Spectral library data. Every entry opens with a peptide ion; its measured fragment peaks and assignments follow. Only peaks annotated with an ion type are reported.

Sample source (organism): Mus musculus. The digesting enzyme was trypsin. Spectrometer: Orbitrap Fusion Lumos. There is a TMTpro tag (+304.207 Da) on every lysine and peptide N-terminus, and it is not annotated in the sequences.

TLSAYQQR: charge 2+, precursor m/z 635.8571
Masse 136.07, Int. 54 [imm Y]
Masse 158.09, Int. 17 [y1-NH3]
Masse 175.12, Int. 100 [y1]
Masse 286.15, Int. 19 [y2-NH3]
Masse 305.21, Int. 49 [intact tag]
Masse 322.14, Int. 14 [internal SAY]
Masse 406.26, Int. 29 [b1]
Masse 414.21, Int. 13 [y3-NH3]
Masse 519.35, Int. 14 [b2]
Masse 588.37, Int. 14 [b3-H2O]
Masse 594.30, Int. 13 [y4]
Masse 606.38, Int. 41 [b3]
Masse 659.40, Int. 17 [b4-H2O]
Masse 665.34, Int. 21 [y5]
Masse 677.41, Int. 93 [b4]
Masse 752.36, Int. 21 [y6]
Masse 840.48, Int. 48 [b5]
Masse 865.45, Int. 32 [y7]
Masse 968.54, Int. 18 [b6]
Confidence: 99%

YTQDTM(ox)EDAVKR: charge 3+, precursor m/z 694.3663
Masse 175.12, Int. 51 [y1]
Masse 305.21, Int. 30 [intact tag]
Masse 440.28, Int. 24 [a1]
Masse 446.78, Int. 13 [y5 2+]
Masse 468.28, Int. 51 [b1]
Masse 569.32, Int. 17 [b2]
Masse 590.40, Int. 21 [y2-NH3]
Masse 669.39, Int. 10 [a3]
Masse 688.69, Int. 10 [precursor-NH3 3+]
Masse 697.38, Int. 25 [b3]
Masse 777.53, Int. 100 [y4]
Masse 812.41, Int. 71 [b4]
Masse 875.53, Int. 13 [y5-NH3]
Masse 892.55, Int. 12 [y5]
Masse 913.46, Int. 16 [b5]
Masse 1205.68, Int. 54 [y8-CH4SO]
Masse 1240.56, Int. 31 [b8-CH4SO]
Masse 1269.68, Int. 22 [y8]
Masse 1549.82, Int. 46 [y11-CH4SO]
Confidence: 99%

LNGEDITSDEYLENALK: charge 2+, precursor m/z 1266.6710
Masse 305.21, Int. 37 [intact tag]
Masse 390.30, Int. 9 [a1]
Masse 418.30, Int. 22 [b1]
Masse 451.32, Int. 100 [y1]
Masse 532.34, Int. 11 [b2]
Masse 564.40, Int. 18 [y2]
Masse 635.44, Int. 14 [y3]
Masse 718.40, Int. 9 [b4]
Masse 749.48, Int. 12 [y4]
Masse 833.43, Int. 37 [b5]
Masse 878.53, Int. 9 [y5]
Masse 946.51, Int. 15 [b6]
Masse 991.61, Int. 12 [y6]
Masse 1249.62, Int. 15 [b9]
Masse 1378.66, Int. 15 [b10]
Masse 1541.73, Int. 12 [b11]
Masse 1783.86, Int. 8 [b13]
Confidence: 99%

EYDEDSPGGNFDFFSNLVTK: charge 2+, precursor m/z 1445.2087
Masse 120.08, Int. 5 [imm F]
Masse 305.21, Int. 21 [intact tag]
Masse 315.16, Int. 3 [internal SNL]
Masse 326.14, Int. 4 [internal PGGN]
Masse 406.26, Int. 8 [a1]
Masse 434.26, Int. 47 [b1]
Masse 451.32, Int. 62 [y1]
Masse 473.21, Int. 2 [internal PGGNF]
Masse 534.36, Int. 4 [y2-H2O]
Masse 552.37, Int. 100 [y2]
Masse 569.32, Int. 6 [a2]
Masse 588.24, Int. 13 [internal PGGNFD]
Masse 597.32, Int. 15 [b2]
Masse 651.43, Int. 41 [y3]
Masse 712.34, Int. 52 [b3]
Masse 764.52, Int. 21 [y4]
Masse 813.39, Int. 5 [a4]
Masse 841.39, Int. 18 [b4]
Masse 861.54, Int. 4 [y5-NH3]
Masse 878.56, Int. 15 [y5]
Masse 938.40, Int. 3 [b5-H2O]
Masse 956.41, Int. 100 [b5]
Masse 965.59, Int. 25 [y6]
Masse 1015.45, Int. 12 [a6]
Masse 1025.43, Int. 16 [b6-H2O]
Masse 1043.44, Int. 57 [b6]
Masse 1112.66, Int. 15 [y7]
Masse 1179.51, Int. 2 [b8-H2O]
Masse 1197.52, Int. 10 [b8]
Masse 1254.54, Int. 8 [b9]
Masse 1259.73, Int. 18 [y8]
Masse 1368.58, Int. 12 [b10]
Masse 1374.75, Int. 6 [y9]
Masse 1515.65, Int. 8 [b11]
Masse 1521.83, Int. 3 [y10]
Masse 1613.66, Int. 4 [b12-NH3]
Masse 1630.68, Int. 11 [b12]
Masse 1777.74, Int. 3 [b13]
Masse 1829.93, Int. 2 [y14-NH3]
Masse 1846.95, Int. 6 [y14]
Masse 1933.98, Int. 3 [y15]
Masse 1934.99, Int. 6 [y15 isotope]
Confidence: 99%

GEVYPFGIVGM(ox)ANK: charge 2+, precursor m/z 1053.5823
Masse 302.15, Int. 10 [internal PFG]
Masse 305.21, Int. 27 [intact tag]
Masse 362.23, Int. 15 [b1]
Masse 415.23, Int. 7 [internal PFGI]
Masse 451.32, Int. 37 [y1]
Masse 463.28, Int. 15 [a2]
Masse 465.21, Int. 4 [internal YPFG]
Masse 491.28, Int. 75 [b2]
Masse 514.30, Int. 4 [internal PFGIV]
Masse 562.35, Int. 31 [a3]
Masse 565.36, Int. 22 [y2]
Masse 590.35, Int. 90 [b3]
Masse 636.40, Int. 21 [y3]
Masse 719.43, Int. 11 [y4-CH4SO]
Masse 725.41, Int. 30 [a4]
Masse 753.41, Int. 100 [b4]
Masse 776.46, Int. 43 [y5-CH4SO]
Masse 840.45, Int. 11 [y5]
Masse 850.46, Int. 5 [b5]
Masse 875.53, Int. 27 [y6-CH4SO]
Masse 939.52, Int. 7 [y6]
Masse 969.54, Int. 8 [a6]
Masse 988.61, Int. 6 [y7-CH4SO]
Masse 997.53, Int. 14 [b6]
Masse 1045.63, Int. 14 [y8-CH4SO]
Masse 1109.62, Int. 6 [y8]
Masse 1139.64, Int. 10 [a8]
Masse 1167.64, Int. 21 [b8]
Masse 1192.70, Int. 5 [y9-CH4SO]
Masse 1266.71, Int. 15 [b9]
Masse 1289.75, Int. 35 [y10-CH4SO]
Masse 1323.73, Int. 6 [b10]
Masse 1353.75, Int. 12 [y10]
Masse 1452.81, Int. 10 [y11-CH4SO]
Confidence: 99%